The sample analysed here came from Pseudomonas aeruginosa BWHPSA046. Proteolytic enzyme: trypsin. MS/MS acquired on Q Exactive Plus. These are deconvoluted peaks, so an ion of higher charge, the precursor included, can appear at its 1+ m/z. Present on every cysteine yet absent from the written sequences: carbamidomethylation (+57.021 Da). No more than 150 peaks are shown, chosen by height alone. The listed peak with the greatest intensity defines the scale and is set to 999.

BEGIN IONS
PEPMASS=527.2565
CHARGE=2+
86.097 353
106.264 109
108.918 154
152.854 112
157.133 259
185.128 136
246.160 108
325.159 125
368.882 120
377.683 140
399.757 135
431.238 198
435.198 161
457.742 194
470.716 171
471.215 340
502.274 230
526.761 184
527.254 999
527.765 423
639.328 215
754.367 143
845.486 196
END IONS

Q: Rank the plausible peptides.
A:
* LADDHANAAR	0.99

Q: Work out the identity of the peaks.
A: 246.16 [y2], 431.24 [y4], 502.27 [y5], 639.33 [y6], 754.37 [y7], 377.68 [y7^2], 435.20 [y8^2], 470.72 [y9^2], 185.13 [b2], 157.13 [a2], 527.25 [precursor^2], 86.10 [Imm-L/I]

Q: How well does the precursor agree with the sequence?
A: The error is -1.4 ppm, given a calculated m/z of 527.2572.

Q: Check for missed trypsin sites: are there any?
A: No site was missed.

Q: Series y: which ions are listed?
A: y2, y4, y5, y6, y7, y8 and y9.